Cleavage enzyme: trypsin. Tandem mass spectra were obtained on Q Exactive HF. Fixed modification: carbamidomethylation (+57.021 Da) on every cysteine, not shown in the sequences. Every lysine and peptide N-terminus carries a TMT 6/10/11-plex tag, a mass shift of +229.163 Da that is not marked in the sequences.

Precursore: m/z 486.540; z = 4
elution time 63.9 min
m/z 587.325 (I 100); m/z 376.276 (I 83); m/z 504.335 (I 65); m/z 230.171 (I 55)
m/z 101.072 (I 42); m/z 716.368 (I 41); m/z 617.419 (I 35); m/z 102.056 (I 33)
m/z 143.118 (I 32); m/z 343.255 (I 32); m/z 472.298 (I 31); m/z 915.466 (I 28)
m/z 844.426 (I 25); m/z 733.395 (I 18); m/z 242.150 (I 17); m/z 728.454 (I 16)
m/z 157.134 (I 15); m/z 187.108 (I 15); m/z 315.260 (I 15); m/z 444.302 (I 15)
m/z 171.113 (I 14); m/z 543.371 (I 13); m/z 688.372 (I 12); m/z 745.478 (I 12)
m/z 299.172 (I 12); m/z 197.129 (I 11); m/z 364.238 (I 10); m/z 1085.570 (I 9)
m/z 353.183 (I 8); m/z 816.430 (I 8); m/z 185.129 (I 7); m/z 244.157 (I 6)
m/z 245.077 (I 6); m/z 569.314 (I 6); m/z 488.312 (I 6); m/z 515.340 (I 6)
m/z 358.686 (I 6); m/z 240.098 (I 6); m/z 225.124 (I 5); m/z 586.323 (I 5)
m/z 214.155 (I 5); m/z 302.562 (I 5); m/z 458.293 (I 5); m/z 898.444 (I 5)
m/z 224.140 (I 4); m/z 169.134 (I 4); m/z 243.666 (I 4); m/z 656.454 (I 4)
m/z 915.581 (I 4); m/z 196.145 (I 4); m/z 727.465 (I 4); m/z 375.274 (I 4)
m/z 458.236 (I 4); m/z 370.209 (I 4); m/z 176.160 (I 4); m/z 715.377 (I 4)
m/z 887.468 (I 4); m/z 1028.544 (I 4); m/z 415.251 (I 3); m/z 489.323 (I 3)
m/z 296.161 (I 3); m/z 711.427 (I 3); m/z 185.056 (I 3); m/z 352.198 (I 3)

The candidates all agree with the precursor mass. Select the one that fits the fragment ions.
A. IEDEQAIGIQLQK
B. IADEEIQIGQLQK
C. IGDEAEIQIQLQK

IEDEQAIGIQLQK, option A. Looking at matched b and y ions, we get 14 for A, 8 for B and 8 for C.

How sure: 0.99
Peak identities: 101.072: immonium Q, 102.056: immonium E, 143.118: int(IG-CO), 157.134: int(AI-CO), 171.113: int(IG), 185.129: int(AI), 214.155: int(IQ-CO), 230.171: intact tag, 242.150: int(IQ), 244.157: y2-NH3 2+, 245.077: int(ED), 299.172: int(GIQ), 315.260: a1, 343.255: b1, 370.209: int(QLQ), 376.276: y1, 444.302: a2, 458.293: y6 2+, 472.298: b2, 504.335: y2, 569.314: b3-H2O, 587.325: b3, 617.419: y3, 688.372: a4, 716.368: b4, 727.465: y4-H2O, 728.454: y4-NH3, 745.478: y4, 816.430: a5, 844.426: b5, 887.468: a6, 898.444: b6-NH3, 915.466: b6, 915.581: y6, 1028.544: b7, 1085.570: b8